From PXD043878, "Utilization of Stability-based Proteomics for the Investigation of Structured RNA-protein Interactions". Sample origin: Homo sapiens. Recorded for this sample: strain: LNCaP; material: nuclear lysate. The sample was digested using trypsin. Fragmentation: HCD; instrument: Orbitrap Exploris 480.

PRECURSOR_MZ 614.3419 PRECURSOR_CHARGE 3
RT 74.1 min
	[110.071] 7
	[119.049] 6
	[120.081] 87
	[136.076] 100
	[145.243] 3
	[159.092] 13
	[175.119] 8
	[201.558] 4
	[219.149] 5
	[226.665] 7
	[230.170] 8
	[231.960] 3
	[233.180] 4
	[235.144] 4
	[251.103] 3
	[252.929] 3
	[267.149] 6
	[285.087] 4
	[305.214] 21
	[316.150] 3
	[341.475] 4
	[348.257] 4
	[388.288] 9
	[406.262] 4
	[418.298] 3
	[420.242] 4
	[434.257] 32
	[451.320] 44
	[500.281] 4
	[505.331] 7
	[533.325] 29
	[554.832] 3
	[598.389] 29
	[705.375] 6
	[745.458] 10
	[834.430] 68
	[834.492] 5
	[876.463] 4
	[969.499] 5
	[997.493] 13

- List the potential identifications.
  [TMTpro]-EVWDYVFFK[TMTpro], probability 99%

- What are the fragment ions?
  - immonium F, 120.081
- immonium Y, 136.076
- immonium W, 159.092
- intact tag, 305.214
- a1, 406.262
- b1, 434.257
- y1, 451.320
- a2, 505.331
- b2, 533.325
- y2, 598.389
- y3, 745.458
- b4, 834.430
- a5, 969.499
- b5, 997.493

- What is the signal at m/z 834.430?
  Peak at m/z 834.430, assigned b4: the first 4 residues (EVWD), charge 1+.

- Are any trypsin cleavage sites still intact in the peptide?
  None present.

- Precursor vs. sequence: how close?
  -1.0 ppm, based on a calculated m/z of 614.3425.